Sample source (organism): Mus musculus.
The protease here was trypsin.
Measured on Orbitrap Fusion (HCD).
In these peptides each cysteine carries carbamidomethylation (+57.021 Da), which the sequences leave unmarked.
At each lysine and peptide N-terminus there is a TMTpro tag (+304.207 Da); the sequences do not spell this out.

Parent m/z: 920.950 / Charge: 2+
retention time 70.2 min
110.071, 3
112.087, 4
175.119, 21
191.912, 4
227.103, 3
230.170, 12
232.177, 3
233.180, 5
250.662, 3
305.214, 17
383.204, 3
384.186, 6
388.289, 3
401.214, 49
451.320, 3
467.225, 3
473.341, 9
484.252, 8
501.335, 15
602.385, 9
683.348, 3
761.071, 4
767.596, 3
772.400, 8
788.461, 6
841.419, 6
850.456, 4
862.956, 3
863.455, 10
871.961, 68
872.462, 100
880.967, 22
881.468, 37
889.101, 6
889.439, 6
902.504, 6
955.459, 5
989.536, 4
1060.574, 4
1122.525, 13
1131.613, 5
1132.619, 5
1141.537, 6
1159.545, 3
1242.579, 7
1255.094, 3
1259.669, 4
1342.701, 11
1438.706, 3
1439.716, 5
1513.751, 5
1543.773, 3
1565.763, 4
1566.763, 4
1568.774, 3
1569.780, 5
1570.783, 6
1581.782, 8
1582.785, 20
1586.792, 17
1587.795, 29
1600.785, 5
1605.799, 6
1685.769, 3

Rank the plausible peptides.
PVTWNSAAQT[Phospho]PER, almost certain, 99%

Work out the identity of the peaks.
175.119 y1; 401.214 y3; 501.335 b2; 602.385 b3; 788.461 b4; 902.504 b5; 989.536 b6; 1060.574 b7; 1131.613 b8; 1259.669 b9; 383.204 y3-H2O; 384.186 y3-NH3; 484.252 y4-H3PO4; 683.348 y6-H3PO4; 841.419 y8-H3PO4; 955.459 y9-H3PO4; 1141.537 y10-H3PO4; 1242.579 y11-H3PO4; 1342.701 b10-H3PO4; 473.341 a2; 871.961 precursor-H3PO4(2+); 112.087 Imm-R-NH3; 305.214 whole tag; 872.462 precursor-H3PO4(2+) iso1; 1132.619 b8 iso1